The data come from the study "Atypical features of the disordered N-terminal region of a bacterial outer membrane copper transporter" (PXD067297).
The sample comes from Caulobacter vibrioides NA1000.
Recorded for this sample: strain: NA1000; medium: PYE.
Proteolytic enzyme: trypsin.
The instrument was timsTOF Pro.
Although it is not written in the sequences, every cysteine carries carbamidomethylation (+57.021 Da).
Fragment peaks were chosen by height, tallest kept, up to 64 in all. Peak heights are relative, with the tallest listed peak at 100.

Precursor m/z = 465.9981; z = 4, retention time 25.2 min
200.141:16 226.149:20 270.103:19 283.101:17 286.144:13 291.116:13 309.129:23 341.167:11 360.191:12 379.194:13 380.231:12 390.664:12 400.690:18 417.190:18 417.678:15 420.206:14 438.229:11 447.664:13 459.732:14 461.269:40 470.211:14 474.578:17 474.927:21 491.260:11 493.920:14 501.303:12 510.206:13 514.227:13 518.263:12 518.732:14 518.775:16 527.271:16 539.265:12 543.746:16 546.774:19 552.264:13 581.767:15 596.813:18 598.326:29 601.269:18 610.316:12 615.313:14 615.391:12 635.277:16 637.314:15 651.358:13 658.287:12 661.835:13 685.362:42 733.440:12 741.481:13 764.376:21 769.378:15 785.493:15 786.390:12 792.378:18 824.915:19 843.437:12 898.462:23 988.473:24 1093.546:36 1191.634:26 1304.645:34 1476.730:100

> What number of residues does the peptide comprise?
It contains 18 residues.

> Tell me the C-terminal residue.
Lysine [K].

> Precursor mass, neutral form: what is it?
1859.963 Da, the result of (m/z minus 1.00728) times 4.

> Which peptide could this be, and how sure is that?
LTGIGPMVGHNVSHSNIK (99%)

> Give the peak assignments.
1476.730 y14
685.362 y6
461.269 y4
1304.645 y12-18
598.326 y5
1191.634 y11
309.129 int(GHN)
898.462 y8
546.774 y10^2
792.378 b16-18^2
661.835 y12^2
518.263 y9^2
786.390 y15-18^2

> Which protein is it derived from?
Large ribosomal subunit protein bL28 (rpmB, B8H0R5), residues 7 to 24.

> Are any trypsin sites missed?
None present.

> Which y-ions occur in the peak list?
y4, y5, y6, y8, y9, y10, y11, y12 and y14.